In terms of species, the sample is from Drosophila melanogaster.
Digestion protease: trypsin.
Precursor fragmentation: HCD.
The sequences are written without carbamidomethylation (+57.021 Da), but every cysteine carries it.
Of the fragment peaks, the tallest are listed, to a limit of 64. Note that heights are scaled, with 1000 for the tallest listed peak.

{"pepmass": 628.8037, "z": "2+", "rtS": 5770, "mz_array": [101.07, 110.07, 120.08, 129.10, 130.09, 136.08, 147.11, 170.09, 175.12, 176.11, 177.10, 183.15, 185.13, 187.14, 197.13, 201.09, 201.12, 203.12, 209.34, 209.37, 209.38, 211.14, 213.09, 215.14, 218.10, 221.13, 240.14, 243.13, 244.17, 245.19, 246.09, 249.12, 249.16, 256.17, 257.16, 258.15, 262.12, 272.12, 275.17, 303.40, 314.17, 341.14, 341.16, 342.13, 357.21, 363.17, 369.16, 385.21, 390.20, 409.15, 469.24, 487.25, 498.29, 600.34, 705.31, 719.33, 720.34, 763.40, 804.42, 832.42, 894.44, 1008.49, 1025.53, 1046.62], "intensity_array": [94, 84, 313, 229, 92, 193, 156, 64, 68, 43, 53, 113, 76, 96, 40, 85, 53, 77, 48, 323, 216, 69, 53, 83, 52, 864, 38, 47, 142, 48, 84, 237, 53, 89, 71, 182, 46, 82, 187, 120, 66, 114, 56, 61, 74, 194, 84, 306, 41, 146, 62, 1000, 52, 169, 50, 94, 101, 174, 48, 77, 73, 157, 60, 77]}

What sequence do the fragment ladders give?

The precursor, m/z 628.8037 with charge state 2+, has neutral mass 1255.593 Da.

y-ion ladder, read starting at the C-terminus, from H2O plus a proton (19.018):
y1 147.11: +128.09 = K
y2 275.17: +128.06 = Q
y3 390.20: +115.03 = D
y4 487.25: +97.05 = P
y5 600.34: +113.09 = L/I
y6 763.40: +163.06 = Y
y7 894.44: +131.04 = M
y8 1008.49: +114.05 = N
What is left from the last y ion to MH+: 248.11 = maybe F + T; order not shown

Series: b; read from: N-terminus; start: a proton (1.007):
b2 249.12: +248.11 = maybe F + T; order not shown
b3 363.17: +114.05 = N

Together the steps give {248.11}NMYLPDQK, with each open stretch written as its mass. Mass does not tell L from I, so L stands for either.

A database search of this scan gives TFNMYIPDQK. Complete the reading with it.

TF accounts for the 248.11 gap (calc. 248.116).
Total: 1255.591 Da calculated, 1255.593 Da from the precursor.

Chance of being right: 0.99
Fragment matches: y4 (487.25), a2 (221.13), F immonium (120.08), b2 (249.12), y1-H2O (129.10), b3 (363.17), Y immonium (136.08), y2 (275.17), y2-NH3 (258.15), y6 (763.40), y5 (600.34), y8 (1008.49), y1 (147.11), int. NMY (409.15), int. IP-CO (183.15), Q immonium (101.07), y1-NH3 (130.09), int. NM (246.09), y7 (894.44), y2-H2O (257.16), int. IP (211.14), y4-H2O (469.24), int. PD (213.09), int. NM-CO (218.10), int. FN (262.12), y3 (390.20)